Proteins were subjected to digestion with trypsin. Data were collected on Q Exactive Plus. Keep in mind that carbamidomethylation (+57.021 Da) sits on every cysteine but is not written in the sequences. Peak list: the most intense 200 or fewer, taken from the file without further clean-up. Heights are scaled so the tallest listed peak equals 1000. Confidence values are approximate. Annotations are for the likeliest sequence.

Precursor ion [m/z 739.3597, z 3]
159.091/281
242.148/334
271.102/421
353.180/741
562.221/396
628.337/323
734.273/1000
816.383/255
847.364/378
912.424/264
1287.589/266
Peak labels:
immonium W: 159.09
b2: 242.15
y2: 271.10
b3-H2O: 353.18
y5: 562.22
y7: 734.27
b7: 816.38
y12: 1287.59
Ranked matches:
1. LQETASWLLAQQLGDGSFHD (prob. 0.90)
Calculated monoisotopic mass: 2215.0546 Da | Intensity explained: 79% | Backbone bonds with an ion: 6 of 19 | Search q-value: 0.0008 | Cleavage: one end was not made by the enzyme | Stretches of unproven order: L1-Q2, E3-W7, L9-L13, G14-D15, G16-F18, H19-D20